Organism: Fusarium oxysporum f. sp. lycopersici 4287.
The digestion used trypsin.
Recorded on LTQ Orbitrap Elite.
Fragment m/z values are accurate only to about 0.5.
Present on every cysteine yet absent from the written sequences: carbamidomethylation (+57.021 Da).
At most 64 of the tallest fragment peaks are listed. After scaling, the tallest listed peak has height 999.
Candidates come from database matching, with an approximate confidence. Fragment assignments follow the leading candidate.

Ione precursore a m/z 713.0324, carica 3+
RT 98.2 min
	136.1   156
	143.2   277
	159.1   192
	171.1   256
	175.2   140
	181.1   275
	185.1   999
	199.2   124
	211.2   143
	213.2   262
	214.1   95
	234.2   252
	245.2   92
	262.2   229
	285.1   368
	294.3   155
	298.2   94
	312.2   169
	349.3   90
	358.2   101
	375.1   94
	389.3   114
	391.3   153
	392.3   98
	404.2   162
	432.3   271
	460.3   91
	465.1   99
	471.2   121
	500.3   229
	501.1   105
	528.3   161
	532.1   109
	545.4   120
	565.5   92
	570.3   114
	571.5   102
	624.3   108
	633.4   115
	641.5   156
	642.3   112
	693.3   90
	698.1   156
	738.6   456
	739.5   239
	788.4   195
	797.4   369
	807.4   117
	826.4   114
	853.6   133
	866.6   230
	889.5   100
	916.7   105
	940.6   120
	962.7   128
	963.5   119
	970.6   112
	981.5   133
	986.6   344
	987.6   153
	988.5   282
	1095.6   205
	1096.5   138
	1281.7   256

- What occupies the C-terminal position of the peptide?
  Arginine (R).

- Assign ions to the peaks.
  - y1 +R, 175.2
- y3 +TD, 391.3
- y4 +H, 528.3
- y6 +PL, 738.6
- y7 +Q, 866.6
- y8 +D, 981.5
- y9 +N, 1095.6
- y10 +W, 1281.7
- y11++ +L, 698.1
- y14++ +IPT, 853.6
- b2 +GL, 171.1
- b3 +N, 285.1
- b4 +F, 432.3
- b5 +I, 545.4
- b6 +P, 642.3
- a2 or b3++, 143.2
- y5 or y10++, 641.5
- immonium W, 159.1
- y6 isotope, 739.5
- y9 isotope, 1096.5

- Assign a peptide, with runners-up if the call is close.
  GLNFIPTLWNDQPLHTDR, firm